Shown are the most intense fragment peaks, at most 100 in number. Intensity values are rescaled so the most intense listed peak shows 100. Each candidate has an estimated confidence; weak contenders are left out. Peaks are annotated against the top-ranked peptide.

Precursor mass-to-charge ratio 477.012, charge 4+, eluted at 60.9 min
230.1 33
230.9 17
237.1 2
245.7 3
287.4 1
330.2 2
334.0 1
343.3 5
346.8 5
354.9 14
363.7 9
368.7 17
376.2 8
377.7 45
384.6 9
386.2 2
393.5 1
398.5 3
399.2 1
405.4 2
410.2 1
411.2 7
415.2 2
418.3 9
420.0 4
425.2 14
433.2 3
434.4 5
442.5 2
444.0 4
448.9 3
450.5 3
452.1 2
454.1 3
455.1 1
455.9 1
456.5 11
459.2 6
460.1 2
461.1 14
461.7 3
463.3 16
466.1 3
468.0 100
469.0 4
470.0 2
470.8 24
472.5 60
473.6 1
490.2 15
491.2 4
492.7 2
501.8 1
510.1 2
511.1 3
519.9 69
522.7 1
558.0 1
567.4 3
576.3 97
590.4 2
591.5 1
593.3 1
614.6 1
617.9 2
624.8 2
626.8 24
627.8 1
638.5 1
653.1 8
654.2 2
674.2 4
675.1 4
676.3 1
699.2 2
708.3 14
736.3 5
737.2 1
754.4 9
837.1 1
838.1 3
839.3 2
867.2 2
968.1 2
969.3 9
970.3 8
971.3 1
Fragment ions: y(3) +HVR = 411.2, y(7)(2+) = 463.3, y(8)(2+) +L = 519.9, y(9)(2+) +I = 576.3, y(9)(3+) = 384.6, y(10)(2+) +T = 626.8, y(10)(3+) = 418.3, y(11)(2+) +Y = 708.3, b(1) +[TMT6plex]-I = 343.3, b(2) +M[Oxidation] = 490.2, b(3) +Y = 653.1, b(4) +T = 754.4, b(4)(2+) = 377.7, b(4)-H2O = 736.3, b(2) 13C = 491.2, b(3) 13C = 654.2, b(4)-H2O 13C = 737.2
Proposed sequence: [TMT6plex]-IM[Oxidation]YTILEHTFHVR
Confidence: firm
Formula: C85[13C]4H138N21[15N]O22S
Theoretical neutral mass: 1904.0181 Da
Bond coverage: 7 of 12
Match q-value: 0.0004
Observed mass: 1904.019 Da

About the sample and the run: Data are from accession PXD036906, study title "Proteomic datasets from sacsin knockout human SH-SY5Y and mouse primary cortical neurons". Derived from Mus musculus. Proteins were subjected to digestion with trypsin. Tandem mass spectra were obtained by CID. Low-resolution MS/MS; allow 0.5 m/z on fragment masses.